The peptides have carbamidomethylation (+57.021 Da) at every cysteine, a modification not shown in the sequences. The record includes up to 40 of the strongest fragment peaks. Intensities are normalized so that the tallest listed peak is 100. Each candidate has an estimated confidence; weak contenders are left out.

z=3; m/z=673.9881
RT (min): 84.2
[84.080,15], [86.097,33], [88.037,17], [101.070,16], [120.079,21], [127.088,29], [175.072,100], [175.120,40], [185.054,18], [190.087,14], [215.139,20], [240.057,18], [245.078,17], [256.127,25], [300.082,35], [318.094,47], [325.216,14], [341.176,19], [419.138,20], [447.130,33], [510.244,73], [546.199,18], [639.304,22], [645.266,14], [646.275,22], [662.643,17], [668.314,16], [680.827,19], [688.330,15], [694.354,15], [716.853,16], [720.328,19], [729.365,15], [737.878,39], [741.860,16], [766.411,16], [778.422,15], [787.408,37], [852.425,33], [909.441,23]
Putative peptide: DSDEVVVHELDTK[+43.0058]FGMR
Confidence: 75%
Close rivals: -
Fragment assignments: immonium L/I at 86.097, a1 at 88.037, immonium F at 120.079, a2 at 175.072, y1 at 175.120, b2-H2O at 185.054, b3-H2O at 300.082, b3 at 318.094, y5(2+) at 341.176, a4 at 419.138, b4 at 447.130, y4 at 510.244, b5 at 546.199, b6 at 645.266, parent-NH3(3+) at 668.314, y11(2+) at 688.330, y12-NH3(2+) at 729.365, y12(2+) at 737.878, y13(2+) at 787.408, y15(2+) at 909.441

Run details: The sample derives from Haloferax mediterranei ATCC 33500. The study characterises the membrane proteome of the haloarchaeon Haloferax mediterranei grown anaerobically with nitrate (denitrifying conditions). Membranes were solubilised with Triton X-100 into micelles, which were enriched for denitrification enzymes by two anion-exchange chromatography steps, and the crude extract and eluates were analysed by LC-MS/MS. Protein cleavage by trypsin. The technique used to fragment the peptides was CID.